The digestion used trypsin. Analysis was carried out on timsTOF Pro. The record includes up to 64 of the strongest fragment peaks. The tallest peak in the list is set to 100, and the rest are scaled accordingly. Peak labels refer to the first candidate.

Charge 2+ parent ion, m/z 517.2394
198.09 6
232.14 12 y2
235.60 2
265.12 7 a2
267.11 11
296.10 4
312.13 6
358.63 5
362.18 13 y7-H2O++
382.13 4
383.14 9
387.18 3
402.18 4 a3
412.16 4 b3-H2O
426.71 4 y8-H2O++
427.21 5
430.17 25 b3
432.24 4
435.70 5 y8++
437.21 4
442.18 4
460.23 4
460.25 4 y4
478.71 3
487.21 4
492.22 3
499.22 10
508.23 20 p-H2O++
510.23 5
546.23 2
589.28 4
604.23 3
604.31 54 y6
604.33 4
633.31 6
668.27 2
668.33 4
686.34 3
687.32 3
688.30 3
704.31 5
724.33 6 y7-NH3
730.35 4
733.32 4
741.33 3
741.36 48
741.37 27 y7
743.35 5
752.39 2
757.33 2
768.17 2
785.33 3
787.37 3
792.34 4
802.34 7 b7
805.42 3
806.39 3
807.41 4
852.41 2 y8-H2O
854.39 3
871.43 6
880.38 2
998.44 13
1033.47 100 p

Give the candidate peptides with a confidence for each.
- YEHSGIDGR (prob. 98%)

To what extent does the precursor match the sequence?
Theory gives m/z 517.2385; the error is then +1.7 ppm.

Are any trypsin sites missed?
None present.